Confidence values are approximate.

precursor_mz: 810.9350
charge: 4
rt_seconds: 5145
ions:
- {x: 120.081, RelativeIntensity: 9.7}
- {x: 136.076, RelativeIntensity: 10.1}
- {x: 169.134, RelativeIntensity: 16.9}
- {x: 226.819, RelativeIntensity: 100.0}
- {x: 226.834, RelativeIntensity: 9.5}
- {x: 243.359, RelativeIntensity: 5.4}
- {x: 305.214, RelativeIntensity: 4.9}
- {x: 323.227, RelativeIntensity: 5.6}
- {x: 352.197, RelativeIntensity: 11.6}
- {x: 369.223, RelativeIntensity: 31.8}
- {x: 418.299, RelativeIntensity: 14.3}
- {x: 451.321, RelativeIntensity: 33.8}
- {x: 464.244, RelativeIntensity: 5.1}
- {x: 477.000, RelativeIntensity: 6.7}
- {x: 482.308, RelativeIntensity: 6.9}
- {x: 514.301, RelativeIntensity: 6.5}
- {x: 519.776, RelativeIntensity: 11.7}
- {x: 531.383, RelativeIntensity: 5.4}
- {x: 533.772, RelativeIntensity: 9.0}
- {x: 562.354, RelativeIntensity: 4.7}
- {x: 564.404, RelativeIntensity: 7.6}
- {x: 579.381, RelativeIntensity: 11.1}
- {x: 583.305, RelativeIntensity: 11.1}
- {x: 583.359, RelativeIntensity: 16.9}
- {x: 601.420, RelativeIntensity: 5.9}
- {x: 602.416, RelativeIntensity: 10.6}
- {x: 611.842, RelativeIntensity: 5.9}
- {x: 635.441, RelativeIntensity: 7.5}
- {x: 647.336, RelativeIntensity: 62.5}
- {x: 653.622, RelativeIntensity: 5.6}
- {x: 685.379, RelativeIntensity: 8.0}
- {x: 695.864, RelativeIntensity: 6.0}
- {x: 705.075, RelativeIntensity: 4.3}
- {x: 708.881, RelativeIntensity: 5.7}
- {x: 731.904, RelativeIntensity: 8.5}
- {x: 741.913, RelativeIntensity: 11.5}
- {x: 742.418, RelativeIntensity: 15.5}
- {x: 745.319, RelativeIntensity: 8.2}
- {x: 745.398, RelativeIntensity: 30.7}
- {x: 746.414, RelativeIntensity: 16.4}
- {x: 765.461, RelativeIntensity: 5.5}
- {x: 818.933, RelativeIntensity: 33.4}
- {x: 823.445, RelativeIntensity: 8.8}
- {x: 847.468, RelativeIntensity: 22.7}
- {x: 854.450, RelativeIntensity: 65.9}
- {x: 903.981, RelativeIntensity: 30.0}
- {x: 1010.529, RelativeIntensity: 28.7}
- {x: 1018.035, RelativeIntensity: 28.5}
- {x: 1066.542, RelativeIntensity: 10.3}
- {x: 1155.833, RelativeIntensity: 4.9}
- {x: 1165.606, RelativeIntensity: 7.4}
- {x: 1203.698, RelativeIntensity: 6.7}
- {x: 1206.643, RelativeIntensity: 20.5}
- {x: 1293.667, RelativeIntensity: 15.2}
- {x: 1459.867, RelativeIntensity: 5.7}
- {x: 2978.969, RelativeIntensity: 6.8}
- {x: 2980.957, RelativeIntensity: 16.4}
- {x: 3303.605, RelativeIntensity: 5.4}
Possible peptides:
* (+304.21)-Q(-17.03)AFHSAHVQPVFAVLDPVYTYTLPPR: 0.65
What each peak is:
m/z 120.081: imm(F)
m/z 136.076: imm(Y)
m/z 305.214: whole tag
m/z 352.197: y3-NH3
m/z 369.223: y3
m/z 464.244: b10+++
m/z 482.308: y4
m/z 514.301: int PVFAV
m/z 533.772: b7++
m/z 583.305: b8++
m/z 583.359: y5
m/z 647.336: b9++
m/z 695.864: b10++
m/z 708.881: y12-H2O++
m/z 745.398: b11++
m/z 746.414: y6
m/z 818.933: b12++
m/z 847.468: y7
m/z 854.450: b13++
m/z 903.981: b14++
m/z 1010.529: y8
m/z 1018.035: b16++
m/z 1066.542: b7
m/z 1165.606: b8
m/z 1206.643: y10
m/z 1293.667: b9

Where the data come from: Digestion enzyme: trypsin. Mass spectrometer used: Orbitrap Fusion Lumos.